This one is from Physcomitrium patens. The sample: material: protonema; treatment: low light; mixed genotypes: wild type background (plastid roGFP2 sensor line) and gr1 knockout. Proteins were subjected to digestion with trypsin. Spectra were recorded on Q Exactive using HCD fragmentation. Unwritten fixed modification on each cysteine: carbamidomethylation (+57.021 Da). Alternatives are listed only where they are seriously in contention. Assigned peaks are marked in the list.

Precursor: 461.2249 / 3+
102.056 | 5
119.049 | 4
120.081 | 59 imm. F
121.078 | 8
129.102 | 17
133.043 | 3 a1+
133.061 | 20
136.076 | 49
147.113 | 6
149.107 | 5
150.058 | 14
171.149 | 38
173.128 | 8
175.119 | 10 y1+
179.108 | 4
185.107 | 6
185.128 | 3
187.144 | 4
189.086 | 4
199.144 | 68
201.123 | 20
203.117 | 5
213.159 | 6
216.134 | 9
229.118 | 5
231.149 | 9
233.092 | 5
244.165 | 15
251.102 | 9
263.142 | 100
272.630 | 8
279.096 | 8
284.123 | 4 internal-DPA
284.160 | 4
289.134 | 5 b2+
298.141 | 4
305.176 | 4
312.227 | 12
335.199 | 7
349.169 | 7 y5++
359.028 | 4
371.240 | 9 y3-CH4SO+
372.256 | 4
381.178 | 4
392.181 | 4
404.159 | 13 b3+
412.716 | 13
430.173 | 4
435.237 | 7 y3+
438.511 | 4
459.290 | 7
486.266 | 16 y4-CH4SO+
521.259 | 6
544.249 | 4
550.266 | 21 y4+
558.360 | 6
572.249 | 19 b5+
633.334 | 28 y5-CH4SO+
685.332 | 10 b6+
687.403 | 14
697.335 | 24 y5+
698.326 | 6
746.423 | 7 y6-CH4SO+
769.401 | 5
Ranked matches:
- CKDPALFDM(ox)LR - 99%
Bonds covered: 7 of 10; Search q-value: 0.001; Protein's organism: Physcomitrium patens